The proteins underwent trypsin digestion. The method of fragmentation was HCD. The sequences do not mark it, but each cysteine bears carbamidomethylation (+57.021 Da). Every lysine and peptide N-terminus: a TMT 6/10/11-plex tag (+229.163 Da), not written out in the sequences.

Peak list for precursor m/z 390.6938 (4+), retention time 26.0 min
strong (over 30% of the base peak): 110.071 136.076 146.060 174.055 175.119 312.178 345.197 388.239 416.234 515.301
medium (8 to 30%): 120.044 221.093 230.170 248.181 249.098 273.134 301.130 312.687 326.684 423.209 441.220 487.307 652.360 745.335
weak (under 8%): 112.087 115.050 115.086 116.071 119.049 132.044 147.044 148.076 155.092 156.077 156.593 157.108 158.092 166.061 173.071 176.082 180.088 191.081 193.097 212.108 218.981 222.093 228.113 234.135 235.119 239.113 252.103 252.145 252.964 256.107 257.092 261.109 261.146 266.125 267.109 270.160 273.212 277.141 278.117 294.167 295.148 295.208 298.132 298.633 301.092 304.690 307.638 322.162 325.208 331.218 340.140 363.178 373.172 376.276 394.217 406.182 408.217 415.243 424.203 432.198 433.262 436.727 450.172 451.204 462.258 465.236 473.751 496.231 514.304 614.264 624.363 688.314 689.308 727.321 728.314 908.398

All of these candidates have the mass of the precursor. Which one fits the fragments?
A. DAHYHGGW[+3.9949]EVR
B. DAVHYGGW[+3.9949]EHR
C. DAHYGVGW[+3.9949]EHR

It's B: DAVHYGGW[+3.9949]EHR. Matched b and y ion counts: 3 for A, 16 for B and 9 for C.

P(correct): 0.90
Fragment annotation:
* 110.071 = imm(H)
* 112.087 = imm(R-NH3)
* 115.050 = int. GG
* 136.076 = imm(Y)
* 156.593 = y2^2
* 157.108 = y1-H2O
* 158.092 = y1-NH3
* 175.119 = y1
* 193.097 = int. YG-CO
* 212.108 = y3-H2O^2
* 221.093 = int. YG
* 230.170 = cleaved tag
* 239.113 = int. EH-CO
* 249.098 = int. EH-H2O
* 267.109 = int. EH
* 273.134 = int. HY-CO
* 294.167 = y2-H2O
* 295.148 = y2-NH3
* 301.130 = int. HY
* 307.638 = y4-NH3^2
* 312.178 = y2
* 326.684 = b4^2
* 345.197 = b1
* 373.172 = y6^2
* 388.239 = a2
* 408.217 = b5^2
* 416.234 = b2
* 423.209 = y3-H2O
* 436.727 = b6^2
* 441.220 = y3
* 465.236 = b7^2
* 487.307 = a3
* 515.301 = b3
* 614.264 = y4-NH3
* 624.363 = a4
* 652.360 = b4
* 688.314 = y5
* 727.321 = y6-H2O
* 728.314 = y6-NH3
* 745.335 = y6
* 908.398 = y7